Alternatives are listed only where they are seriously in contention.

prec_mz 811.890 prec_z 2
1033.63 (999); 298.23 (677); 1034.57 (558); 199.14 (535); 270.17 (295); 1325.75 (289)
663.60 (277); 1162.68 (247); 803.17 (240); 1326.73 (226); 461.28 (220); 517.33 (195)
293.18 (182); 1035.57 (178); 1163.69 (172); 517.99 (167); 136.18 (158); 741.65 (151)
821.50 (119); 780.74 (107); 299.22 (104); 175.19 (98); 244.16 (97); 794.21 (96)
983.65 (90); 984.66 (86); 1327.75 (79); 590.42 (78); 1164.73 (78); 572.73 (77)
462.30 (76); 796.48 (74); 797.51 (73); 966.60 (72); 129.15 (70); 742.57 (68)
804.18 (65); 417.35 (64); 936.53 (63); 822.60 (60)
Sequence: [Delta:H(2)C(2)]-DGVYEPDFEKLER, 85%
Explained intensity: 77% | Bonds covered: 9 of 12 | Observed mass: 1621.765 Da
Ions assigned: y8 = 1033.63 | b3 = 298.23 | y8 isotope = 1034.57 | b2 = 199.14 | a3 = 270.17 | y10 = 1325.75 | y10++ = 663.60 | y9 = 1162.68 | precursor-H2O++ = 803.17 | y10 isotope = 1326.73 | b4 = 461.28 | y8++ = 517.33 | y9 isotope = 1163.69 | immonium Y = 136.18 | y12++ = 741.65 | y6 = 821.50 | y1 = 175.19 | b5 = 590.42 | b4 isotope = 462.30 | y3 = 417.35 | y7 = 936.53 | y6 isotope = 822.60

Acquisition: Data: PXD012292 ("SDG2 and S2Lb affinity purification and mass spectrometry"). In terms of species, the sample is from Arabidopsis thaliana. Experimental condition: material: seedlings; time: 10 days old. Protease: trypsin. Tandem mass spectra were obtained on Orbitrap Fusion. The fragment scans are low resolution (about ±0.5 m/z).